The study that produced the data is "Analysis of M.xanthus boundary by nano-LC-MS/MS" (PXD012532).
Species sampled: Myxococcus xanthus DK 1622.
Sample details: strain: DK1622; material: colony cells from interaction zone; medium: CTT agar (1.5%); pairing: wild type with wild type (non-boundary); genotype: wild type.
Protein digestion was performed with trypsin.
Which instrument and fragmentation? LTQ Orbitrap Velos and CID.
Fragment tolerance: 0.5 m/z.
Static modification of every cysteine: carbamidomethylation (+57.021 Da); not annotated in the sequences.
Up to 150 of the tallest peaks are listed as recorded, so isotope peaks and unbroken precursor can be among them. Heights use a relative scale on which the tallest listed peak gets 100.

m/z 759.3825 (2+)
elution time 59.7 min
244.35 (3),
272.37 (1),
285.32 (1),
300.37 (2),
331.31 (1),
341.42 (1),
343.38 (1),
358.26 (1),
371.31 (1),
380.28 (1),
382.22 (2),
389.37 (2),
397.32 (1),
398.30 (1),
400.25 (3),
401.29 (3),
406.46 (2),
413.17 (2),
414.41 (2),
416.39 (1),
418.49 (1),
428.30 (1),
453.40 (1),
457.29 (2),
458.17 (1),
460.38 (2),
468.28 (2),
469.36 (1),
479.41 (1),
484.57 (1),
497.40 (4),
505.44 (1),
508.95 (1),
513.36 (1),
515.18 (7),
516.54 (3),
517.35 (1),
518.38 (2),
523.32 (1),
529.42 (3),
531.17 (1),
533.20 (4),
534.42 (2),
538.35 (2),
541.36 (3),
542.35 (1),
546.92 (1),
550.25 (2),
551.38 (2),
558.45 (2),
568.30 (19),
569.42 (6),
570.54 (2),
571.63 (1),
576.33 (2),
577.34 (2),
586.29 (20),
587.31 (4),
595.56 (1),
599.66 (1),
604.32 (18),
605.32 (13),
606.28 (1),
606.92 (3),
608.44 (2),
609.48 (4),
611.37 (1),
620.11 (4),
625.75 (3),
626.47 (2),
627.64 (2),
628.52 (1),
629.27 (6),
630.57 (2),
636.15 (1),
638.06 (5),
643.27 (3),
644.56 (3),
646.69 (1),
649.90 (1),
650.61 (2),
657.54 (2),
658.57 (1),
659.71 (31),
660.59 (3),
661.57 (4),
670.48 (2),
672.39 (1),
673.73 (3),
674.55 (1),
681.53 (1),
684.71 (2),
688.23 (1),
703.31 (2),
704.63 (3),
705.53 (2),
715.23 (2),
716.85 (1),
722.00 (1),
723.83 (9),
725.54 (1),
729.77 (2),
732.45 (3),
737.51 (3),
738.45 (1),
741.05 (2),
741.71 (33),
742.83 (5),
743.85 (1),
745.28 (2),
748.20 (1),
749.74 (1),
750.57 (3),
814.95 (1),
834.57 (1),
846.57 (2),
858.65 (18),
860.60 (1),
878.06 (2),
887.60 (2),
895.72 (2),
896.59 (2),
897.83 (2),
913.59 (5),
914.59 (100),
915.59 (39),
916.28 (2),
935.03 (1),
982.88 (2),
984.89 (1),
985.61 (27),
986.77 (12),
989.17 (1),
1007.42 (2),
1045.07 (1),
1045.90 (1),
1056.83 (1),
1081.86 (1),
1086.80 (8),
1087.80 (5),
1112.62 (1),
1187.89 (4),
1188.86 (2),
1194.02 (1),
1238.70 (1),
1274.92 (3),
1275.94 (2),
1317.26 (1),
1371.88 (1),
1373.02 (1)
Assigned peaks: 518.38 [y5], 914.59 [y9], 985.61 [y10], 1086.80 [y11], 638.06 [y13²⁺], 533.20 [b5], 604.32 [b6], 913.59 [b9], 586.29 [b6-H2O], 750.57 [precursor-H2O²⁺], 915.59 [y9+i], 986.77 [y10+i], 1087.80 [y11+i]
Putative peptide: GWSTTAPIVSENGAK
Match probability: 99%
Competing matches: none
Molecular formula: C66H104N18O23
Theoretical neutral mass: 1516.7522 Da
Mass error: -1.1 ppm
Intensity explained: 39%
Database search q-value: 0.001
From protein: Lipoprotein (MXAN_7039, Q1CWS1)
Location: 333-347
Cleavage: one end was not made by the enzyme